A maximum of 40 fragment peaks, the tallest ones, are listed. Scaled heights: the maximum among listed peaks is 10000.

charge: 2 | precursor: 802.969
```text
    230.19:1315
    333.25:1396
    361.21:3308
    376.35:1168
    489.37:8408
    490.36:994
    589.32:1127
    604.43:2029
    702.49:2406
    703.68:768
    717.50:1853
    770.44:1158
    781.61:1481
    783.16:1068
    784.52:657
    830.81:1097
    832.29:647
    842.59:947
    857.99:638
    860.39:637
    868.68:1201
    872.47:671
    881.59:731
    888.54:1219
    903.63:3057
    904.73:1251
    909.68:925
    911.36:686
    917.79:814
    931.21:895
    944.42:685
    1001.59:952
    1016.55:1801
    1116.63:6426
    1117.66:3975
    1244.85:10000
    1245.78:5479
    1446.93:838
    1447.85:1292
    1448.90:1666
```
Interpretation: (+229.16)-MPMIWLDLK(+229.16)
Reliability: 0.99
Next best: none found
PTMs: a TMT 6/10/11-plex tag on the N-terminus and a TMT 6/10/11-plex tag on K9
Elemental formula: C70[13C]8H127N13[15N]2O16S2
Calculated mass: 1603.9236 Da
Bond coverage: 7 of 8
From protein: Tyrosine-protein phosphatase non-receptor type 23 (PTPN23, Q9H3S7)
Residues: 7-15
Ion assignments: 333.25 is a1, 361.21 is b1, 376.35 is y1, 489.37 is y2, 490.36 is y2 M+1, 589.32 is b3, 604.43 is y3, 702.49 is b4, 703.68 is b4 M+1, 717.50 is y4, 860.39 is a5, 888.54 is b5, 903.63 is y5, 904.73 is y5 M+1, 1001.59 is b6, 1016.55 is y6, 1116.63 is b7, 1117.66 is b7 M+1, 1244.85 is y8, 1245.78 is y8 M+1

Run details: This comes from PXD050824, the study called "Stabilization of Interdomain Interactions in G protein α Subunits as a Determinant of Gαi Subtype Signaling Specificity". Species: Homo sapiens. The proteins had been digested by trypsin. Acquisition details: instrument Orbitrap Fusion, fragmentation CID. Fragment m/z values are accurate only to about 0.5.